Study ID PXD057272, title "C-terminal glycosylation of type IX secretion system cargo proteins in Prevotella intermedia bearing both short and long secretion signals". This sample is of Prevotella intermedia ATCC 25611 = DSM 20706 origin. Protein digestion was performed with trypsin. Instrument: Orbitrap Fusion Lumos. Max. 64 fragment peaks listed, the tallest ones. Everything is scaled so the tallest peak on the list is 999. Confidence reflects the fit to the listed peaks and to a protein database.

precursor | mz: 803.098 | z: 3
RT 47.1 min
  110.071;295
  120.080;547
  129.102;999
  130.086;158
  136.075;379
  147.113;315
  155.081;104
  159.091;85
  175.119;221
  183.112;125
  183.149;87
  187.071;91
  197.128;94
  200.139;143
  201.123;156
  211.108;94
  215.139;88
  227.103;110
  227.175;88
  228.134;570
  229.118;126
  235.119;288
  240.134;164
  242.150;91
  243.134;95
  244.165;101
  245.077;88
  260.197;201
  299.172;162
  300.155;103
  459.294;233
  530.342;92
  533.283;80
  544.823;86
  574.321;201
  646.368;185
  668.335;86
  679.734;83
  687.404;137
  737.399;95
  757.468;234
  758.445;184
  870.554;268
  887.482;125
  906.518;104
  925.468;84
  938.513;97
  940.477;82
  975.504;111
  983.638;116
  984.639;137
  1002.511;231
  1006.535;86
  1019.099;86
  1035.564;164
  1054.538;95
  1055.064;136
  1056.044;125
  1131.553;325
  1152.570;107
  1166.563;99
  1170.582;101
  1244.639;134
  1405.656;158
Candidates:
#1 LNAPHLLFEKIEDEAIDAQLK | 99%
Elemental formula: C109H175N27O34
Calculated mass: 2406.2795 Da
Matched intensity: 66%
From protein: Methionine--tRNA ligase (metG, A0A2M8TIC0)
Residues: 538-558
Precursor neutral mass: 2406.272 Da
Explained peaks: 110.07 Imm-H; 120.08 Imm-F; 129.10 y1-18; 130.09 y1-17; 147.11 y1; 187.07 int DA; 200.14 a2; 201.12 int ID-28; 211.11 b2-17; 215.14 int IE-28; 227.18 int LL; 228.13 b2; 229.12 int ID; 235.12 int PH; 242.15 int QL; 243.13 int IE; 245.08 int ED; 260.20 y2; 299.17 b3; 300.16 int AID; 459.29 y4; 533.28 b5; 574.32 y5; 646.37 b6; 687.40 y6; 737.40 int PHLLFE; 758.45 y7; 887.48 y8; 906.52 b8; 1002.51 y9; 1006.54 y17^2; 1035.56 b9; 1055.06 y18^2; 1131.55 y10; 1244.64 y11